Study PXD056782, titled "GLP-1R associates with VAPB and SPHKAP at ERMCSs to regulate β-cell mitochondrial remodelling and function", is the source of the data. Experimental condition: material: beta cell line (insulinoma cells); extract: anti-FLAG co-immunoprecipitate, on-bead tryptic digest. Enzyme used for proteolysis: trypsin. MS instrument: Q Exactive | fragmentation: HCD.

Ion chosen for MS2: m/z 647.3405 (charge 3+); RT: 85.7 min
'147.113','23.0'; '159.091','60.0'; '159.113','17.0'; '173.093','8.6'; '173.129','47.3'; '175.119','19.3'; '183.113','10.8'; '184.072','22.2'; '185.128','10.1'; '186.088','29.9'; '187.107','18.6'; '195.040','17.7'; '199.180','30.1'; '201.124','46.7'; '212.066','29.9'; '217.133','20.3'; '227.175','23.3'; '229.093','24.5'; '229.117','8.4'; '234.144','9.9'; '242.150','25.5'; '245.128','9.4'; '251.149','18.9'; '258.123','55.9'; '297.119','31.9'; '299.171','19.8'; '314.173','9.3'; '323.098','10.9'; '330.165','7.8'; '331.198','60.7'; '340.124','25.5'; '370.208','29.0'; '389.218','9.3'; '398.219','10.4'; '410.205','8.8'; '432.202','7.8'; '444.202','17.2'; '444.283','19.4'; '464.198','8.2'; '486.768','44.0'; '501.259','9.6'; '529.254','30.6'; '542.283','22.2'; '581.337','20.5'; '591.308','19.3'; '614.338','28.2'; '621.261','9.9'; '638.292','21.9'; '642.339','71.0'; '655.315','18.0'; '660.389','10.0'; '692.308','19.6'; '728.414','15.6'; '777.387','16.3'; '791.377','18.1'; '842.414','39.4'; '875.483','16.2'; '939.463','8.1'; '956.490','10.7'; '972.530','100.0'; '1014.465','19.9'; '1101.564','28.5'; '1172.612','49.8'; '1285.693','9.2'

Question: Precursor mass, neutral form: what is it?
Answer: Applying (m/z − 1.00728) × 3 yields 1939.000 Da.

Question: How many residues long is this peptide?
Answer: A total of 17 residues.

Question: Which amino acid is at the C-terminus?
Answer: Residue: lysine (K).

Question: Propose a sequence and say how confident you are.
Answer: NNQGQLIAEPFFHLPSK (confident)

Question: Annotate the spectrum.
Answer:
y8+: 972.530
int(PFFHL): 642.339
y3+: 331.198
y10+: 1172.612
y8++: 486.768
int(PFFH): 529.254
b2-NH3+: 212.066
y9+: 1101.564
b3-NH3+: 340.124
b2+: 229.093
y1+: 147.113
y9-H2O++: 542.283
b6-NH3+: 638.292
y5+: 581.337
int(GQL): 299.171
y4+: 444.283
b6+: 655.315
y7+: 875.483
y6+: 728.414
int(FHL): 398.219
y2+: 234.144
y3-NH3+: 314.173
y11+: 1285.693
int(FFH): 432.202

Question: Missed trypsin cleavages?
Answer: No site was missed.

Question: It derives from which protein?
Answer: Protein polybromo-1 (rCG_42310, A6KG07), residues 333 to 349 (not unique: other genes encoding it, 1).

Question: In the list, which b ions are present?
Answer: b2 and b6.